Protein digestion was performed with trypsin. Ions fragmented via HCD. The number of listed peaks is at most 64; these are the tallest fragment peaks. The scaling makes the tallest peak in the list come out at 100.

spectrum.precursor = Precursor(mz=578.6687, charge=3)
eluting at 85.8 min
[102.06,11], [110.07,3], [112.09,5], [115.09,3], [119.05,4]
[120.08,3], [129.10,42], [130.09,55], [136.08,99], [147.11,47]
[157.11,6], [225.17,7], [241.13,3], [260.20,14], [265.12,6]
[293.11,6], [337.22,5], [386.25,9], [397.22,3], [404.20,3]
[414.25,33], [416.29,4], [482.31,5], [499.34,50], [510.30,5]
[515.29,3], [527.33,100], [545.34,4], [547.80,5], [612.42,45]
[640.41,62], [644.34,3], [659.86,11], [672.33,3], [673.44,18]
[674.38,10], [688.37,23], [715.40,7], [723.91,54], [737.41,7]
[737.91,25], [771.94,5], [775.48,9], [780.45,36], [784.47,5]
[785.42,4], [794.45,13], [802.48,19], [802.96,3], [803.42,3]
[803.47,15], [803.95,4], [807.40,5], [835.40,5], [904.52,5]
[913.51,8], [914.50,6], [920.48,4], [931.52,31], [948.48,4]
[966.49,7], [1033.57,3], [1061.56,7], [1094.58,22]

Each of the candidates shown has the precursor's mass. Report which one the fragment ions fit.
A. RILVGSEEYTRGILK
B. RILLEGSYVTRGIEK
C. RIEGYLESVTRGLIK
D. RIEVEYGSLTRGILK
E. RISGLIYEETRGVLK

Answer: E
Matches (b and y ions) = 4 for A, 3 for B, 5 for C, 4 for D and 18 for E.

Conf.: 99%
Peak identities:
102.06: imm. E
112.09: imm. R-NH3
129.10: y1-H2O+
130.09: y1-NH3+
136.08: imm. Y
147.11: y1+
260.20: y2+
265.12: YE-CO internal
293.11: YE internal
337.22: y6++
386.25: a4+
397.22: b4-NH3+
414.25: b4+
416.29: y4+
499.34: a5+
510.30: b5-NH3+
527.33: b5+
547.80: y9++
612.42: a6+
640.41: b6+
659.86: b11++
673.44: y6+
688.37: b12++
723.91: y13-H2O++
737.91: b13++
775.48: a7+
780.45: y14-H2O++
784.47: y7-H2O+
794.45: b14++
802.48: y7+
803.47: b7+
913.51: y8-H2O+
914.50: b8-H2O+
931.52: y8+
1033.57: a9+
1061.56: b9+
1094.58: y9+